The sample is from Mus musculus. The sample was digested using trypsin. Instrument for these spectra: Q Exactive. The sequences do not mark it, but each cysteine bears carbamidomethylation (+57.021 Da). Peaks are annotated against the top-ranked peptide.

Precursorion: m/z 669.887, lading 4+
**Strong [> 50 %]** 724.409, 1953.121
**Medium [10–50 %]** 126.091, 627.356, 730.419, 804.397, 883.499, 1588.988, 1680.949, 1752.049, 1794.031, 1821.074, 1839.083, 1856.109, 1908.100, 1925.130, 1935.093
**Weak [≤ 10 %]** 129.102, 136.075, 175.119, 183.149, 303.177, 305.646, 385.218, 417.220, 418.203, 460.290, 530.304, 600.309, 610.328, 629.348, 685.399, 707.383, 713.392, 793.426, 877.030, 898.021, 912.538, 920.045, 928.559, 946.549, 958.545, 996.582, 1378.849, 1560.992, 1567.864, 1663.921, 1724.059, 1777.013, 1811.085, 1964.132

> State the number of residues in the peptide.
Number of residues: 23.

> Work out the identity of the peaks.
y(1) 175.12 | y(3) 303.18 | y(4) 417.22 | y(5) 530.30 | y(6) 627.36 | y(7) 724.41 | y(14) 1567.86 | y(15) 1680.95 | y(16) 1794.03 | y(17) 1964.13 | b(3) 385.22 | b(5) 600.31 | b(6) 713.39 | b(7) 883.50 | b(8) 996.58 | b(11) 1378.85 | b(11)+++ 460.29 | b(13) 1588.99 | b(14) 1752.05 | b(15) 1839.08 | b(15)++ 920.05 | b(16) 1953.12 | y(6)-NH3 610.33 | y(7)-NH3 707.38 | y(15)-NH3 1663.92 | y(16)-NH3 1777.01 | b(15)-H2O 1821.07 | a(6) 685.40 | a(13) 1560.99 | a(14) 1724.06 | a(15) 1811.09 | a(16) 1925.13 | immonium K(ac)-NH3 126.09 | immonium Y 136.08

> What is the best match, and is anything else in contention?
RVESQLK(+42.01)ILIRPLYSNPPLNGAR (prob. 99%)

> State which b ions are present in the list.
b3, b5, b6, b7, b8, b11, b13, b14, b15 and b16.

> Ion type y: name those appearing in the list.
y1, y3, y4, y5, y6, y7, y14, y15, y16 and y17.

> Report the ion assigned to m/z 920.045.
The peak at m/z 920.045 belongs to b(15)++, i.e. the first 15 residues (RVESQLKILIRPLYS), charge 2+.

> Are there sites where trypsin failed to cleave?
1: after R1.